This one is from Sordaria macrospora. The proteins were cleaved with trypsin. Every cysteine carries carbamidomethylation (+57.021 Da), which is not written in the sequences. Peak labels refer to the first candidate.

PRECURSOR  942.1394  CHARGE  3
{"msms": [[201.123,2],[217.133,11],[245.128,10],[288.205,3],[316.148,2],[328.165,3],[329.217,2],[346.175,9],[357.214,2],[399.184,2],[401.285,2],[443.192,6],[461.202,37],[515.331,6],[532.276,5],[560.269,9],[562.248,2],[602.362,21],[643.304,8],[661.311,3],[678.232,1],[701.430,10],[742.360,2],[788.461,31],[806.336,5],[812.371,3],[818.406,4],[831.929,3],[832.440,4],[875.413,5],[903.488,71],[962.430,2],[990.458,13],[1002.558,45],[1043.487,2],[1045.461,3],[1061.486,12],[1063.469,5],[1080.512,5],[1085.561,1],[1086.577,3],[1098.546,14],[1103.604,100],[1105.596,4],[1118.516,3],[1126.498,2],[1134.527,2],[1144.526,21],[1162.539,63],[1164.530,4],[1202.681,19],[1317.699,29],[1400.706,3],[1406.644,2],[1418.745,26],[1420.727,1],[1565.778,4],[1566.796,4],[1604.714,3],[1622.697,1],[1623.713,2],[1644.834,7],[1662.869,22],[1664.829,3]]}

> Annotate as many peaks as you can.
y2 +LR at 288.205, y3 +L at 401.285, y4 +N at 515.331, y5 +S at 602.362, y6 +V at 701.430, y7 +S at 788.461, y8 +D at 903.488, y9 +V at 1002.558, y10 +T at 1103.604, y11 +V at 1202.681, y12 +D at 1317.699, y13 +T at 1418.745, y15 +PF at 1662.869, b4 at 357.214, b8 at 818.406, b10 +GD at 990.458, b11 +A at 1061.486, b12 +T at 1162.539, y10-NH3 at 1086.577, b11-H2O at 1043.487, b12-CH4SO at 1098.546, b12-H2O at 1144.526, b16-H2O at 1604.714, a4 at 329.217, int(SL) at 201.123, int(PF-CO) at 217.133, int(PF) at 245.128, int(TDV) at 316.148, int(TPF-H2O) at 328.165, int(TPF) at 346.175, int(PFTD) at 461.202, int(PFTDV) at 560.269

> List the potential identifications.
VGSLKGM(ox)EGDATPFTDVTVDSVSNLLR
Match probability: 0.99

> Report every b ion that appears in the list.
b4, b8, b10, b11 and b12.

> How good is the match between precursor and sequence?
Error +0.1 ppm vs. calculated m/z 942.1393.